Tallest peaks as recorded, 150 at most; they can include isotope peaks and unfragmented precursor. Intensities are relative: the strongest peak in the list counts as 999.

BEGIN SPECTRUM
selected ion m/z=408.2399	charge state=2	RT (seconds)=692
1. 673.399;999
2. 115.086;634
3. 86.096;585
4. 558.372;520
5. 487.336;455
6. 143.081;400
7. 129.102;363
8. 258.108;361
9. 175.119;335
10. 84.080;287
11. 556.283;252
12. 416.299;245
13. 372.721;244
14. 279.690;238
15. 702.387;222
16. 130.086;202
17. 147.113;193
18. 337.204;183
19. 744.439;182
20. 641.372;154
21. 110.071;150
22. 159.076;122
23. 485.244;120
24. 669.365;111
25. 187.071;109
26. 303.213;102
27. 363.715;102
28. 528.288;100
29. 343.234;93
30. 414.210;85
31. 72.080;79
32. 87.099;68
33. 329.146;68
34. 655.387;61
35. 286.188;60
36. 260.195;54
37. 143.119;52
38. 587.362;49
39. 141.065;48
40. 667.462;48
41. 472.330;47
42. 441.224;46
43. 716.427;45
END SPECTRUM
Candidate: AADAALKR
Confidence in the match: 99%
Monoisotopic mass: 814.4661 Da
Precursor error: -1.0 ppm
Share of listed intensity explained: 72%
Protein: Transmembrane protein (TGRH88_015150, A0A7J6KDE7)
Precursor neutral mass: 814.465 Da
Stretches of unproven order: none
Marked peaks: imm K-NH3 84.080, imm L/I 86.096, imm L/I isotope 87.099, a2 115.086, b2 143.081, internal-AD-CO 159.076, y1 175.119, internal-AD 187.071, b3 258.108, y5 2+ 279.690, y2-NH3 286.188, y2 303.213, b4 329.146, y6 2+ 337.204, y7-H2O 2+ 363.715, y7 2+ 372.721, y3 416.299, y4 487.336, y5 558.372, y6-H2O 655.387, y6 673.399, y7 744.439

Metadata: Source organism: Toxoplasma gondii ME49. The digest was prepared with trypsin. Acquisition was done on Orbitrap Eclipse.